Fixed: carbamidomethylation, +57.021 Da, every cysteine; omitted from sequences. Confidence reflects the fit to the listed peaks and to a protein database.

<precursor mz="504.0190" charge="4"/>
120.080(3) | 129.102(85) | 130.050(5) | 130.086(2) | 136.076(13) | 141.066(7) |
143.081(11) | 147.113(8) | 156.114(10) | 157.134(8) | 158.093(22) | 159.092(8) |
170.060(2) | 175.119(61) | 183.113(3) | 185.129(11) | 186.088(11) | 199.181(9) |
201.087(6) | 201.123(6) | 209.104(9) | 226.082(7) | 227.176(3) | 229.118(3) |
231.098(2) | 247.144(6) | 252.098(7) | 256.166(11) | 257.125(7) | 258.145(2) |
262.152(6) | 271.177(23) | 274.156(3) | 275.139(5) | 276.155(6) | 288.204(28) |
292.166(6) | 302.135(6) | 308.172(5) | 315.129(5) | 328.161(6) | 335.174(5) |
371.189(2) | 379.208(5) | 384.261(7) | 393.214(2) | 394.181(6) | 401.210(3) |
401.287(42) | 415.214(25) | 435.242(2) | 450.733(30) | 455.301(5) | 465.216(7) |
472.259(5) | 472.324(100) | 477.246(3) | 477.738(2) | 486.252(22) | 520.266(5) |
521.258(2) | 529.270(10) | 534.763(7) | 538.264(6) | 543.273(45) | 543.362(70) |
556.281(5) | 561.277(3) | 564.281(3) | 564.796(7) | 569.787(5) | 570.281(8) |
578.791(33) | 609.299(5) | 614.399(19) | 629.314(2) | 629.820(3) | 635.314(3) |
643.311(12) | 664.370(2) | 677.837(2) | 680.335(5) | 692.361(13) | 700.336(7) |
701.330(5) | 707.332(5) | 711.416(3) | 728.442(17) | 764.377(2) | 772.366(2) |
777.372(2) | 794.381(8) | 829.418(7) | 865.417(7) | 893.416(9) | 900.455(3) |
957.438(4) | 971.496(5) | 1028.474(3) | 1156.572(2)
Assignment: KYTEAVHAANAENAAALLR [0.99]
PTMs: none; Chemical formula: C87H141N27O28; Monoisotopic mass: 2012.0439 Da; Explained intensity: 72%; Protein match: Small ribosomal subunit protein bS20 (rpsT, Q73M02); Measured neutral mass: 2012.047 Da; Order not fixed by the main ion series: K1-Y2, E4-V6
Marked peaks: 175.119 (y1), 288.204 (y2), 401.287 (y3), 472.324 (y4), 543.362 (y5), 614.399 (y6), 728.442 (y7), 292.166 (b2), 393.214 (b3), 692.361 (b6), 829.418 (b7), 415.214 (b7^2), 900.455 (b8), 450.733 (b8^2), 971.496 (b9), 486.252 (b9^2), 543.273 (b10^2), 1156.572 (b11), 578.791 (b11^2), 643.311 (b12^2), 700.336 (b13^2), 538.264 (b16^3), 158.093 (y1-NH3), 271.177 (y2-NH3), 384.261 (y3-NH3), 455.301 (y4-NH3), 711.416 (y7-NH3), 274.156 (b2-H2O), 275.139 (b2-NH3), 477.246 (b9-H2O^2), 477.738 (b9-NH3^2), 534.763 (b10-NH3^2), 569.787 (b11-H2O^2), 570.281 (b11-NH3^2), 664.370 (a6), 143.081 (internal-AA), 157.134 (internal-AL-CO), 185.129 (internal-AL), 186.088 (internal-AN), 199.181 (internal-LL-CO), 201.087 (internal-EA), 209.104 (internal-HA), 227.176 (internal-LL), 231.098 (internal-TE), 256.166 (internal-AAL), 257.125 (internal-AAN), 302.135 (internal-TEA), 308.172 (internal-AVH), 315.129 (internal-NAE), 328.161 (internal-AANA), 379.208 (internal-AVHA), 394.181 (internal-HAAN), 136.076 (Y immonium)

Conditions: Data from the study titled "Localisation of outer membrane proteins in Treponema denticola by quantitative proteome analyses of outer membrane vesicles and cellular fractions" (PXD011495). The sample material stems from Treponema denticola ATCC 35405. Recorded for this sample: strain: ATCC 35405. Digest: trypsin. Acquisition details: instrument Q Exactive, fragmentation HCD.